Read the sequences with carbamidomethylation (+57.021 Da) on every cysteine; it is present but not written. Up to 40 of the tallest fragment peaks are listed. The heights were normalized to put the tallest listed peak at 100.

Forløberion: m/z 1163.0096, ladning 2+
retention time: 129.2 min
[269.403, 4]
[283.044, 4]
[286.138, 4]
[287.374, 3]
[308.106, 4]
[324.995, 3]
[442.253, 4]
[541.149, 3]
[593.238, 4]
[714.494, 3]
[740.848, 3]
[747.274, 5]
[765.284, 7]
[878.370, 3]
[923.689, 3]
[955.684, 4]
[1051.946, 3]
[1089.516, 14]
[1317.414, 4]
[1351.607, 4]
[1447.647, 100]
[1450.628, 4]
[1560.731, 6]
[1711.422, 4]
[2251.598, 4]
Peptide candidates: {"GDLGDCFIPCTPNGCMELIR": 0.60, "something unlisted": 0.40}
Measured neutral mass: 2324.005 Da
Fragment matches: y9+ at 1089.516, y12+ at 1447.647, y13+ at 1560.731, b3+ at 286.138, b7+ at 765.284, b8+ at 878.370, b7-H2O+ at 747.274, int CF at 308.106

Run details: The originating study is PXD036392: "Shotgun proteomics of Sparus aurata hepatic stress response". Sampled organism(s): Sparus aurata. Sample details: material: liver; trial: net handling; time: 45 days. The enzyme used for digestion was trypsin. MS/MS acquired on Q Exactive.